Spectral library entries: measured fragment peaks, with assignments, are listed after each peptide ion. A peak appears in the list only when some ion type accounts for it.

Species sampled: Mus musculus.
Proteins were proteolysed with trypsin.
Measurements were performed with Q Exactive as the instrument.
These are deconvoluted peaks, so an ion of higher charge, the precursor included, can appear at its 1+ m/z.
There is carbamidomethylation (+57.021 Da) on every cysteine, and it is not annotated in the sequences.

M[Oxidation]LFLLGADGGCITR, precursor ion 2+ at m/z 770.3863
120.08 32 immonium F
175.12 17 y1
197.13 15 b2-CH4SO
233.13 69 a2
233.17 9 internal LF-CO
261.13 100 b2
261.16 11 internal LF
276.17 4 y2
344.20 27 b3-CH4SO
380.20 2 a3
390.19 2 b3-H2O
408.20 87 b3
521.28 3 b4
646.30 2 y6-NH3
663.32 81 y6
778.35 6 y7
849.39 4 y8
906.41 96 y9
1019.49 64 y10
1132.59 18 y11
1279.65 17 y12
Confidence: very high, 99%

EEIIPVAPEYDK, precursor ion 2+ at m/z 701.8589
129.10 8 y1-H2O
147.11 7 y1
169.13 21 internal PV-CO
197.13 11 internal PV
199.11 6 internal PE-CO
227.10 19 internal PE
231.10 32 a2
241.08 19 b2-H2O
259.09 100 b2
262.14 6 y2
268.16 9 internal PVA
372.18 12 b3
425.20 9 y3
651.30 49 y5
722.33 22 y6
918.45 19 y8
Confidence: very high, 99%